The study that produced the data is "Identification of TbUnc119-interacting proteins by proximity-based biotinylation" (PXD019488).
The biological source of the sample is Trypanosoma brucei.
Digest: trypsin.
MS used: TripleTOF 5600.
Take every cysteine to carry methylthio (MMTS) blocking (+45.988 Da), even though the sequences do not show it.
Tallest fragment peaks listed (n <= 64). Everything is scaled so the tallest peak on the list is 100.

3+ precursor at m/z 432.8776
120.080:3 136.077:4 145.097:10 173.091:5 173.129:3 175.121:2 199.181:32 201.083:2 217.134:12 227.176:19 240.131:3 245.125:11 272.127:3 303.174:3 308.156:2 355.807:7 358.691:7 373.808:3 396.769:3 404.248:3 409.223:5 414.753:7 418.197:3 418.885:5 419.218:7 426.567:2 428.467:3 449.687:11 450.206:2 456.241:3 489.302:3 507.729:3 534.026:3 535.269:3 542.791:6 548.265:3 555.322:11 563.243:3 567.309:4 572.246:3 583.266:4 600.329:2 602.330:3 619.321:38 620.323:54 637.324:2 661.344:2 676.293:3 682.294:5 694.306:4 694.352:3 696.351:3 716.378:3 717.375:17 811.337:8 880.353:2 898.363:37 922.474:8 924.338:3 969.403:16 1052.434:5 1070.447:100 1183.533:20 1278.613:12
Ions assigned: internal TA-CO at 145.10 | internal TA at 173.09 | a2+ at 199.18 | b2+ at 227.18 | y3+ at 404.25 | y7++ at 449.69 | y10-H2O++ at 583.27 | y5+ at 682.29 | y6+ at 811.34 | y7-H2O+ at 880.35 | y7+ at 898.36 | y8+ at 969.40 | y9-H2O+ at 1052.43 | y9+ at 1070.45 | y10+ at 1183.53
Possible peptides:
* IITASECEKEK (prob. 0.99)
PTMs: only the fixed ones
Mass error: +0.7 ppm
Intensity explained: 48%
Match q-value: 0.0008
From protein: Uncharacterized protein (Tb11.02.0350, Q386N5)
Organism: Trypanosoma brucei
Stretches of unproven order: C7-E8, K9-K11